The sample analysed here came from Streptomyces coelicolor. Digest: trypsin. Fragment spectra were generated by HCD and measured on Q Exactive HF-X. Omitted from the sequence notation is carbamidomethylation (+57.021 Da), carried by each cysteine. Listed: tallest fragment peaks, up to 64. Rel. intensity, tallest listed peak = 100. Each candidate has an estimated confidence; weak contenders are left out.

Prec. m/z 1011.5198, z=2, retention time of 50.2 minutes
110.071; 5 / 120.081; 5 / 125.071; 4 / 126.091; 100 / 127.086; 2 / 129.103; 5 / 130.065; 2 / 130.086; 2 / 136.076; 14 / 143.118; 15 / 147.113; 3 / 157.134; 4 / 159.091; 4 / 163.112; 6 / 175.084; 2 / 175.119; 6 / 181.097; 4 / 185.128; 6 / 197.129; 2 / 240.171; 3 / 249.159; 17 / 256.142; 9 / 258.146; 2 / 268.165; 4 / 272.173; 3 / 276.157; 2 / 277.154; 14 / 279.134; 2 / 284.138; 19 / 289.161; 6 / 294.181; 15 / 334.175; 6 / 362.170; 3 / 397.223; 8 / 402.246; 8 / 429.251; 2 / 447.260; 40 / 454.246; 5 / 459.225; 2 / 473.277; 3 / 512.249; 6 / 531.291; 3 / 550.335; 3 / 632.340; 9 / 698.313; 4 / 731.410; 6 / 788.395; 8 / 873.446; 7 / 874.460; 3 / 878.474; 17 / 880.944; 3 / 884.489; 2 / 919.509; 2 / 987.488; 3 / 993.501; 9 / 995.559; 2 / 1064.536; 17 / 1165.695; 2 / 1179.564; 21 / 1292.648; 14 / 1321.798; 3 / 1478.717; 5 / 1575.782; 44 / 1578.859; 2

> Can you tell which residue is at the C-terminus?
It is arginine (R).

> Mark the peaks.
175.119 is y(1), 289.161 is y(3), 402.246 is y(4), 531.291 is y(5), 632.340 is y(6), 731.410 is y(7), 878.474 is y(8), 993.501 is y(9), 1064.536 is y(10), 1179.564 is y(11), 1292.648 is y(12), 1478.717 is y(13), 1575.782 is y(14), 788.395 is y(14)^2+, 873.446 is y(15)^2+, 277.154 is b(2), 447.260 is b(3), 429.251 is b(3)-H2O, 249.159 is a(2), 240.171 is internal K(+42.01)P-CO, 256.142 is internal PW-CO, 268.165 is internal K(+42.01)P, 284.138 is internal PW, 334.175 is internal YK(+42.01), 362.170 is internal DFV, 397.223 is internal PWL, 454.246 is internal K(+42.01)PW, 512.249 is internal PWLD, 698.313 is internal PWLDAD, 120.081 is Imm-F, 126.091 is Imm-K(ac)-NH3, 136.076 is Imm-Y, 143.118 is Imm-K(ac), 159.091 is Imm-W

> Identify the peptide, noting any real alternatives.
1. IYK(+42.01)PWLDADFVTELGGR (high)

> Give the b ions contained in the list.
b2 and b3.